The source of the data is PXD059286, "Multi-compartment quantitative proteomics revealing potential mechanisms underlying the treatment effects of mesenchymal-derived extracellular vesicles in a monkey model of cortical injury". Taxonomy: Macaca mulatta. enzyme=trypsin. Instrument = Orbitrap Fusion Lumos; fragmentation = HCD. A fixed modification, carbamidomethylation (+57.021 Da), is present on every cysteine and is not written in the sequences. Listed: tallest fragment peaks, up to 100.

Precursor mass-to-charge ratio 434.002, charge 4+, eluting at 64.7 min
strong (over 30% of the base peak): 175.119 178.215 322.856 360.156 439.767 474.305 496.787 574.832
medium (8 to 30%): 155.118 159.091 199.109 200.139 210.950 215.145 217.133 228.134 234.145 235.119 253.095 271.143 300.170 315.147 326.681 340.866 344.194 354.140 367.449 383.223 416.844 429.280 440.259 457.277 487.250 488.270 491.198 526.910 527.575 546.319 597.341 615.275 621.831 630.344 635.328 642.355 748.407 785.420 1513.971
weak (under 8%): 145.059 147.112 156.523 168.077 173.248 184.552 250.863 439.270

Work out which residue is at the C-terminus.
Arginine, written R.

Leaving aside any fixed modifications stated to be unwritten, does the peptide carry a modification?
No modifications to list.

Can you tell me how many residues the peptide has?
It contains 15 residues.

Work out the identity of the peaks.
175.119 (y(1)) | 326.681 (y(5)(2+)) | 383.223 (y(6)(2+)) | 439.767 (y(7)(2+)) | 496.787 (y(8)(2+)) | 546.319 (y(9)(2+)) | 574.832 (y(10)(2+)) | 344.194 (b(3)) | 457.277 (b(4)) | 642.355 (b(6)) | 635.328 (y(5)-17) | 748.407 (y(6)-17) | 488.270 (y(8)-17(2+)) | 630.344 (y(11)-17(2+)) | 439.270 (b(4)-18) | 429.280 (a(4)) | 200.139 (int. NI-28) | 228.134 (int. NI) | 271.143 (int. GVN)

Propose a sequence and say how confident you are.
KTNIQGVNLLFSSRR (confidence 0.99)

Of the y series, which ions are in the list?
y1, y5, y6, y7, y8, y9 and y10.

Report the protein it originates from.
Complement C4-B preproprotein (C4B, H9YW54), residues 124 to 138; the same sequence is also encoded elsewhere (other genes: 3).

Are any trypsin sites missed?
2 left uncut: after K1 and R14.

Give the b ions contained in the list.
b3, b4 and b6.